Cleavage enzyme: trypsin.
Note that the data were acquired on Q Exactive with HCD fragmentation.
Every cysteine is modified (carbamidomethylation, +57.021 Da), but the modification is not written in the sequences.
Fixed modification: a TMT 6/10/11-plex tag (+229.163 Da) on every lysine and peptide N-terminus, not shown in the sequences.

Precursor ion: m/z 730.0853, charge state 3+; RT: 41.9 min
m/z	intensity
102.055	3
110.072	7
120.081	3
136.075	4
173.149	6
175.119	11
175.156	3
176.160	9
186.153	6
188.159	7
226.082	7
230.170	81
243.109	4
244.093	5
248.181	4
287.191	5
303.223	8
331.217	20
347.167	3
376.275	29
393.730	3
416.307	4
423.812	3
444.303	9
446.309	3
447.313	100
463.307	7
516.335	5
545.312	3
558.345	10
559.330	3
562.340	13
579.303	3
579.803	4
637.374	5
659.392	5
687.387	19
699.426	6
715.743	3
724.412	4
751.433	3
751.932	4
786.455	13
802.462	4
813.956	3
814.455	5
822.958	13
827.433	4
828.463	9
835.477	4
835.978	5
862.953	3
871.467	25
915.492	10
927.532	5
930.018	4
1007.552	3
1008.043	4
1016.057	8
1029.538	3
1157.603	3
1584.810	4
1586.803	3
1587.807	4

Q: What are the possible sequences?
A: TINEVENQVLTRDAK - 99%

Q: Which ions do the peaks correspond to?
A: imm E 102.055; NE-H2O internal 226.082; intact tag 230.170; NQ internal 243.109; NE internal 244.093; a1 303.223; b1 331.217; y1 376.275; a2 416.307; b2 444.303; y2 447.313; y3-NH3 545.312; b3 558.345; y3 562.340; y9++ 637.374; a4 659.392; b4 687.387; prec-NH3+++ 724.412; y11++ 751.433; y11++ M+1 751.932; b5 786.455; y5-NH3 802.462; b12++ 813.956; b12++ M+1 814.455; b13-NH3++ 862.953; b13++ 871.467; b6 915.492; b7 1029.538; b8 1157.603

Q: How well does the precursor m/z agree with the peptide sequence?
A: Calculation gives m/z 730.0828, hence an error of +3.5 ppm.

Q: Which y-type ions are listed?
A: y1, y2, y3, y9 and y11.

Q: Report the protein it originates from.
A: Alpha-actinin-3 (Actn3, O88990), residues 740 to 754.